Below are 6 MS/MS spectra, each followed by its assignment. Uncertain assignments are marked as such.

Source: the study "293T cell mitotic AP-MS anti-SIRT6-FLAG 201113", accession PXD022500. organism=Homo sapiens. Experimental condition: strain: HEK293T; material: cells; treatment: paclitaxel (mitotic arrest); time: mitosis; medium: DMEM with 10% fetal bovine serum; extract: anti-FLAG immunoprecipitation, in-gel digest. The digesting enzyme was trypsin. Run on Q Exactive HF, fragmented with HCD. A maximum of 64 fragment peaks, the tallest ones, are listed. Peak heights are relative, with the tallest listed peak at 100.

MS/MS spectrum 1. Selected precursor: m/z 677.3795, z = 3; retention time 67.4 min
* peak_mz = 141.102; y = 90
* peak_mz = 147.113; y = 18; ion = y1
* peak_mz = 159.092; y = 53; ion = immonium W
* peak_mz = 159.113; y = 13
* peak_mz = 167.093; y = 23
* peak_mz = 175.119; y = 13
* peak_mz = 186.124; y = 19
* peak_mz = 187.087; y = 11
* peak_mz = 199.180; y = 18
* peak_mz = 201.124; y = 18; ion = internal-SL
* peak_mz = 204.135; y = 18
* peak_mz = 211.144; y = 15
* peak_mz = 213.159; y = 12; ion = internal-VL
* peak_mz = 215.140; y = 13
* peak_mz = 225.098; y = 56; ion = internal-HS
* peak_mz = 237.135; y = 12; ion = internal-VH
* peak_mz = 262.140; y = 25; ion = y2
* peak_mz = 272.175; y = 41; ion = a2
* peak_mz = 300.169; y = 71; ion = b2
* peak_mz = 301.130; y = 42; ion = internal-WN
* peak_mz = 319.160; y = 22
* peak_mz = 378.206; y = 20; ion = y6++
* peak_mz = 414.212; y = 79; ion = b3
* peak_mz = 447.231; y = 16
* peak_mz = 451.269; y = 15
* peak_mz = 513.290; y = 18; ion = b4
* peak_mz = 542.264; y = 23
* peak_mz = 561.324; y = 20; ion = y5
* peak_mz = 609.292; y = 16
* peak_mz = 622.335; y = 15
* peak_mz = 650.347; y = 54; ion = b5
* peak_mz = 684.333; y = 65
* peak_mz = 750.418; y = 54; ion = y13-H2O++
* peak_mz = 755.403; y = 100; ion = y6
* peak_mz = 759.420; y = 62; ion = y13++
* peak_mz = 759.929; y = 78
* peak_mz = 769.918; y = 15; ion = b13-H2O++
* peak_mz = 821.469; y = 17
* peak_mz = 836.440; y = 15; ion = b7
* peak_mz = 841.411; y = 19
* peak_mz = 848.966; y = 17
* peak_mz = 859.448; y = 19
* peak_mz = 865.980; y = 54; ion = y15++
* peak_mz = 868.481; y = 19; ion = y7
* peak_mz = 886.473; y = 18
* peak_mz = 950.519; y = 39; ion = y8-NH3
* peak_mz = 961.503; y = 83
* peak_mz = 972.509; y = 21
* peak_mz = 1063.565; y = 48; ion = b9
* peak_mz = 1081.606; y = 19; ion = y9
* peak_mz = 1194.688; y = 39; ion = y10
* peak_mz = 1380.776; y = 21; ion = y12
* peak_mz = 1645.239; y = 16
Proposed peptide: IWNVHSVLNVLH[+57.0215]SLVDK
Reliability: likely
Alternatives: none in contention

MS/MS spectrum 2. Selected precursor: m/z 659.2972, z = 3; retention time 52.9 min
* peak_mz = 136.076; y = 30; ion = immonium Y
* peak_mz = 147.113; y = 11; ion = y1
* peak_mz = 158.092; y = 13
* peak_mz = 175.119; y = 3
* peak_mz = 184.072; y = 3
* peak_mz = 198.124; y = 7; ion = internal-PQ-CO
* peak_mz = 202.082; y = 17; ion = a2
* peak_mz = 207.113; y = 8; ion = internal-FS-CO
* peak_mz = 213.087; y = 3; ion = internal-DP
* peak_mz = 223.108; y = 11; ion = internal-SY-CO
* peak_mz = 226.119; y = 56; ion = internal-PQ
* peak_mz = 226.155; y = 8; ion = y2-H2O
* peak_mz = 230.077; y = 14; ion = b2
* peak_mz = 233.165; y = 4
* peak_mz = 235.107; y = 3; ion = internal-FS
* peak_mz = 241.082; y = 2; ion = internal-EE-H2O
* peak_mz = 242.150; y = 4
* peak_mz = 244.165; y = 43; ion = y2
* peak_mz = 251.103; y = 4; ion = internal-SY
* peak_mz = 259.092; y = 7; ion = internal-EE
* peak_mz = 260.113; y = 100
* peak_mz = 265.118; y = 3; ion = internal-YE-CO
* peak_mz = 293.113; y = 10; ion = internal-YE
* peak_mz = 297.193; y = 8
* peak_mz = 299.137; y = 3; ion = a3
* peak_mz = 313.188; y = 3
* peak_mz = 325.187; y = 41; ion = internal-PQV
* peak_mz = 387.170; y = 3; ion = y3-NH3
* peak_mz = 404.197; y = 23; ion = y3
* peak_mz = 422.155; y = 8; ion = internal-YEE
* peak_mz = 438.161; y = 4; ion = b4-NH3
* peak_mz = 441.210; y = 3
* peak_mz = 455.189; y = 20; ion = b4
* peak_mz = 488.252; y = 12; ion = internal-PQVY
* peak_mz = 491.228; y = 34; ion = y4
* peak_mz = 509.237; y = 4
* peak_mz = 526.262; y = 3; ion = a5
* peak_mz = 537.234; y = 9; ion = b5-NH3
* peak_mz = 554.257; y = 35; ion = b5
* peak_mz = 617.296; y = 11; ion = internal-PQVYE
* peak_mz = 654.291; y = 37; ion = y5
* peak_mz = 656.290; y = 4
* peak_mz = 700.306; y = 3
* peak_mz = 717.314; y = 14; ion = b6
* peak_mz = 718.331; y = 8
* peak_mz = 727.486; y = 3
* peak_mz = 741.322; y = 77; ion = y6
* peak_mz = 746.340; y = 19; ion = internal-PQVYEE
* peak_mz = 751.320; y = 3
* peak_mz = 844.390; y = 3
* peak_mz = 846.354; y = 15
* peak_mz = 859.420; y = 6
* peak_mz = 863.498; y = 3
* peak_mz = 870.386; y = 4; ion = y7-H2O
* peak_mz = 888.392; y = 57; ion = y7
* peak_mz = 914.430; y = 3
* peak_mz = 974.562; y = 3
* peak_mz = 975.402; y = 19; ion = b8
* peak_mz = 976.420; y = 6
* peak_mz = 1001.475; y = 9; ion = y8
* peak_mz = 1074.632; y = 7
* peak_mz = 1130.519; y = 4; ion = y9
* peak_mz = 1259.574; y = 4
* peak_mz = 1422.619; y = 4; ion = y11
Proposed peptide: [+57.0215]-GDPQVYEELFSYSC[+57.0215]PK
Reliability: possible
Alternatives: GD[+57.0215]PQVYEELFSYSC[+57.0215]PK [unlikely]

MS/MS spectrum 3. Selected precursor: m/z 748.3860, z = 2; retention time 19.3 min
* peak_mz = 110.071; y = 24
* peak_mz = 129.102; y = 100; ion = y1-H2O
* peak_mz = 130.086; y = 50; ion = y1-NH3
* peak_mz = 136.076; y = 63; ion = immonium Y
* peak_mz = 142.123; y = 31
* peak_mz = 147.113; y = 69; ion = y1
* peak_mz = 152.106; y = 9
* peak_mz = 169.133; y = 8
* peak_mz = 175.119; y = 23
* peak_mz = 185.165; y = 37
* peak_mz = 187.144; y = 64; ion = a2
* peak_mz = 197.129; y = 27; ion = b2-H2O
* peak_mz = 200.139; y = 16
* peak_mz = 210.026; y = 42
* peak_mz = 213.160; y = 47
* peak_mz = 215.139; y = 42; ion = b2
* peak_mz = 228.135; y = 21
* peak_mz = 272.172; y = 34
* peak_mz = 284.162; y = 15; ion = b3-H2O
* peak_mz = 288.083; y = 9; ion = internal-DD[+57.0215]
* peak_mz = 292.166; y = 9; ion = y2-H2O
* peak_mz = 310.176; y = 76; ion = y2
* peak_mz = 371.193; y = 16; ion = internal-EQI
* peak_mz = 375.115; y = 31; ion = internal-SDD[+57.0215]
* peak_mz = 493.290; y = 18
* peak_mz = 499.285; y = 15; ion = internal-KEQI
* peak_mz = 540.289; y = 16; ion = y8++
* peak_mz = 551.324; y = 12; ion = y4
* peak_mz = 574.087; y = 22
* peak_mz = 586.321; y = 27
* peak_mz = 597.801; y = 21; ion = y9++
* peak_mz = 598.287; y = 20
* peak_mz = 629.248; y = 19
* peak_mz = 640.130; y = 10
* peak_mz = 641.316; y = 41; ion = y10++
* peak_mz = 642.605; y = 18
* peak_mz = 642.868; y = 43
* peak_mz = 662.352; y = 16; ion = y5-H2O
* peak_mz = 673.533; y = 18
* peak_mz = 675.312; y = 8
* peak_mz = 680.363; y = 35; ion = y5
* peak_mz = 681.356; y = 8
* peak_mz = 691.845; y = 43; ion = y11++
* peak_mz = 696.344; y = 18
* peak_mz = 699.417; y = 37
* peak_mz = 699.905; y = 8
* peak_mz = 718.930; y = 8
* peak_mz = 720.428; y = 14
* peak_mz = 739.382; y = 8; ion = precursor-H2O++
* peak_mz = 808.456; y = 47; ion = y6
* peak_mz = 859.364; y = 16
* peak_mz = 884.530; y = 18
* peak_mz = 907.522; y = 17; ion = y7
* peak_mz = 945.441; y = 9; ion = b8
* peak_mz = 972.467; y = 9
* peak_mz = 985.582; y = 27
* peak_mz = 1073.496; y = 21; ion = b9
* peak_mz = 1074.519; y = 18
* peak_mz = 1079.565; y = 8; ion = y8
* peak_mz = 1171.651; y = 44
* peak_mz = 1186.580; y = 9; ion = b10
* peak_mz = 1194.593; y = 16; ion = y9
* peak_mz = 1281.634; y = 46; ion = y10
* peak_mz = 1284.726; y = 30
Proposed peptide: LTSDD[+57.0215]VKEQIYK
Reliability: likely
Alternatives: none in contention

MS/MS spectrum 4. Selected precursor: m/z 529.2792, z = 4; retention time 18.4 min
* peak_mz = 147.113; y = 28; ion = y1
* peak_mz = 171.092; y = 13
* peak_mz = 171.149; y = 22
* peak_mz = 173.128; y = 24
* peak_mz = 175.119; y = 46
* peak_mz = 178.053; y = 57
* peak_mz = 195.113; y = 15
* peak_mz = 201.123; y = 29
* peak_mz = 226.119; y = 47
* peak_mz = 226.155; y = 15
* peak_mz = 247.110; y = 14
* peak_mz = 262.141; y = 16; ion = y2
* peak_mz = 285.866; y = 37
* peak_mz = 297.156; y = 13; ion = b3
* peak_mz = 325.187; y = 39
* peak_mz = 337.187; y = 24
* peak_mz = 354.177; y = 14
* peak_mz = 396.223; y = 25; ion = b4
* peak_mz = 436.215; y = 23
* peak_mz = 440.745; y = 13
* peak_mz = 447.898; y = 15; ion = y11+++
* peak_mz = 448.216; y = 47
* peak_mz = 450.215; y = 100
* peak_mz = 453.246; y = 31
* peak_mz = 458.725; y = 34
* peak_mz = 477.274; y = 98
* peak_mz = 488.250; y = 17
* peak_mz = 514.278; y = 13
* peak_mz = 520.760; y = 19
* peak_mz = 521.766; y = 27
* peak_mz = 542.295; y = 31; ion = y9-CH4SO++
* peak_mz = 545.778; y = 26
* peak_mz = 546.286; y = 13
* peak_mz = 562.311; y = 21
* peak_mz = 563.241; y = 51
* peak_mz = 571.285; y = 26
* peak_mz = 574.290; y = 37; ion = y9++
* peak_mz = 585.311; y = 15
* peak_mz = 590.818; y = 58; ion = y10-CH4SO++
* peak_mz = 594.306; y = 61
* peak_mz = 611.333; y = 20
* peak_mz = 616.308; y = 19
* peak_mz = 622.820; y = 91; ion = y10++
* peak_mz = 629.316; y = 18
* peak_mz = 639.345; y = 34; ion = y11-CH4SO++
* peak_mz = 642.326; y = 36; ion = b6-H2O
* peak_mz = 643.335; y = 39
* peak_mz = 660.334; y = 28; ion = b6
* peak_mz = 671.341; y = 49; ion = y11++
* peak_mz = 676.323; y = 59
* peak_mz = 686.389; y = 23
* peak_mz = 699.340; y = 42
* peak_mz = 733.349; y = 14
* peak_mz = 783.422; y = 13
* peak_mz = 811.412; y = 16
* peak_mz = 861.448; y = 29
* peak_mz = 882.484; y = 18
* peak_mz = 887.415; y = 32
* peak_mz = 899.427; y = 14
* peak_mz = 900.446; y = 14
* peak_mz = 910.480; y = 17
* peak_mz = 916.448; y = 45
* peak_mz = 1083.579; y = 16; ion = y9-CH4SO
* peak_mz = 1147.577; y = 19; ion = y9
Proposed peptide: APQVYTIPPPKEQM[+15.9949]AK[+57.0215]DK
Reliability: unlikely
Alternatives: APQVYTIPPPK[+57.0215]EQM[+15.9949]AKDK [unlikely]; APQVYTIPPPKE[+57.0215]QM[+15.9949]AKDK [unlikely]

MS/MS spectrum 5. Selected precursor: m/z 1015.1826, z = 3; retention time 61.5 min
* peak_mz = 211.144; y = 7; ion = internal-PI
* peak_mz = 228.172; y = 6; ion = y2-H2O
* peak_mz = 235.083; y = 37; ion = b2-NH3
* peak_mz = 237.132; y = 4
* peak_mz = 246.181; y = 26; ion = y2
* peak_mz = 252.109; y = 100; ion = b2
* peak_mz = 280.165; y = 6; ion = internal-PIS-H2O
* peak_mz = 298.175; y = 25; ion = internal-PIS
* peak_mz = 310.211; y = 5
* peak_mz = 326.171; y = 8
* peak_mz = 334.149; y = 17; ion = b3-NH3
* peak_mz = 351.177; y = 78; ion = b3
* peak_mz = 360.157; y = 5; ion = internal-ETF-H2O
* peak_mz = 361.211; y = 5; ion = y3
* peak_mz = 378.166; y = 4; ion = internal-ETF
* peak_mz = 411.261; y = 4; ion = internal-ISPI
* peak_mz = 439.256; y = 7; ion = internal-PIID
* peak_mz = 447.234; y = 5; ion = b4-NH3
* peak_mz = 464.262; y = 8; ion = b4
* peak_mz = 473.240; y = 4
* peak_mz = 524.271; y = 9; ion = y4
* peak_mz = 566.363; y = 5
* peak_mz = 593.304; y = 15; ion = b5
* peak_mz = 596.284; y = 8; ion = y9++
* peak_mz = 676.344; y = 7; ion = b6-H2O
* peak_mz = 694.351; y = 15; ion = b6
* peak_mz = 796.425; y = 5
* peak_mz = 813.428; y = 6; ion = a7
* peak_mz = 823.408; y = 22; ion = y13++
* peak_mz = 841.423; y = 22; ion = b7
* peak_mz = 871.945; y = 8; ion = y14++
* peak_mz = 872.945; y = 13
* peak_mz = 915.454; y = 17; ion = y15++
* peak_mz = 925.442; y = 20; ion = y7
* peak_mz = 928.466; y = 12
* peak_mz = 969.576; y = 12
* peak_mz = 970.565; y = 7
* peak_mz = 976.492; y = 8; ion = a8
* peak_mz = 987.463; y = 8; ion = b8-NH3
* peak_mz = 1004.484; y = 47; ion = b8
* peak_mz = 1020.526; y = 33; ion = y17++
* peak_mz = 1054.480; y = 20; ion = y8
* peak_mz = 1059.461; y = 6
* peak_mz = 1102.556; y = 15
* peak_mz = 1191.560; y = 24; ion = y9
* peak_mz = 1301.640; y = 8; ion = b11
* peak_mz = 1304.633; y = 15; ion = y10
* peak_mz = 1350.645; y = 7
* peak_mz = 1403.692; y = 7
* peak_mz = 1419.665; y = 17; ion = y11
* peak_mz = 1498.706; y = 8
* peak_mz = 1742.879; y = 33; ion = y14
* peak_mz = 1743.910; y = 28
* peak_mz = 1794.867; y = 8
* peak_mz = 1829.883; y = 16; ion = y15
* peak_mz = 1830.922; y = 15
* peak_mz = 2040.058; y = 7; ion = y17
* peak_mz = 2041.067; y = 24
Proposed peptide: NHVLETFYPISPIIDLHEC[+71.0371]NIYDVK
Reliability: likely
Alternatives: none in contention

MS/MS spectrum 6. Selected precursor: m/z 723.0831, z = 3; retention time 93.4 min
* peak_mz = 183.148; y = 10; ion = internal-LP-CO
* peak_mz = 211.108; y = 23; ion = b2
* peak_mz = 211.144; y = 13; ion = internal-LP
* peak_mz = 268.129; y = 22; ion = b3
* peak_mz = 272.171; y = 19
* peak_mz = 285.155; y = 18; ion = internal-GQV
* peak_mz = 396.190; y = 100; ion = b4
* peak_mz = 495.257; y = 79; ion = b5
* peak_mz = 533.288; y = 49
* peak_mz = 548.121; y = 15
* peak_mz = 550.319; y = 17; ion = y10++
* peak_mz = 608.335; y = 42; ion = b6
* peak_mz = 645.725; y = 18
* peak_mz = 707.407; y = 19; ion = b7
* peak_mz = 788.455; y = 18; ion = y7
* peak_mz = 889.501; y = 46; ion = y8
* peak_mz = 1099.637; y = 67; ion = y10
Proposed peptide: LN[-17.0265]GQVLVFTLPLTDQVSVIK
Reliability: unlikely
Alternatives: LNGQ[-17.0265]VLVFTLPLTDQVSVIK [unlikely]